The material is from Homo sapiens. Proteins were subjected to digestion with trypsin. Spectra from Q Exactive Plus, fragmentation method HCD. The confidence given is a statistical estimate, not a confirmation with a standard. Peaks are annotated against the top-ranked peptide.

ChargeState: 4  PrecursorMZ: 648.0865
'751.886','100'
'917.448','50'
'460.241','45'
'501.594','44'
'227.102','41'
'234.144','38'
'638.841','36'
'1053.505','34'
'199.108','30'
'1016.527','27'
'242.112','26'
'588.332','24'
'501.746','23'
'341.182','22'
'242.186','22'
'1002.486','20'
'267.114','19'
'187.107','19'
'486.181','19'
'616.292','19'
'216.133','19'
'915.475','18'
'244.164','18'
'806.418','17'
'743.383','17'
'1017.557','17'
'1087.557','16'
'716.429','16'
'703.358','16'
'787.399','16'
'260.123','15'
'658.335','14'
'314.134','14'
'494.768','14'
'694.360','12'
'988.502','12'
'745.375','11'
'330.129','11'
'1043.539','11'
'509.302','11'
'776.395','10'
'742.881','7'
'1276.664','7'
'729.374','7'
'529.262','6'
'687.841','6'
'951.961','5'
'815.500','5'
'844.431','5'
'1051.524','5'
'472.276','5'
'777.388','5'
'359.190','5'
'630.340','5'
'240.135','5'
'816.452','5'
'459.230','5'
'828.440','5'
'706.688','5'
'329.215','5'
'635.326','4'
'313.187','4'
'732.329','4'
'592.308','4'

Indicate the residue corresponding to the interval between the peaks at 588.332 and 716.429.
The residue mass of lysine (K) is 128.095, which matches the gap of 128.097.

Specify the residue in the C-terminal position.
K, that is, lysine.

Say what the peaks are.
y2 +SK 234.144; y4 +PE 460.241; y5 +K 588.332; y6 +K 716.429; y7 +V 815.500; y9 2+ +TT 509.302; y12 +SGD 1276.664; y12 2+ 638.841; y13 2+ +E 703.358; y14 2+ +P 751.886; y14 3+ 501.594; y15 2+ +A 787.399; y18 2+ +DDV 951.961; y20 3+ +SK 706.688; y23 3+ +SVL 806.418; b3 +TAS 260.123; b4 +V 359.190; b5 +L 472.276; b9 917.448; b9 2+ 459.230; b10 +V 1016.527; b11 +A 1087.557; y2-H2O 216.133; y13-H2O 2+ 694.360; y14-H2O 2+ 742.881; y14-NH3 2+ 743.383; y16-NH3 2+ 828.440; b3-H2O 242.112; b4-H2O 341.182; SV internal 187.107; PE-CO internal 199.108; PE internal 227.102; PES internal 314.134; LSK internal 329.215; DDV internal 330.129; PESGD internal 486.181

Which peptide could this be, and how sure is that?
TASVLSKDDVAPESGDTTVKKPESK
Posterior probability: 99%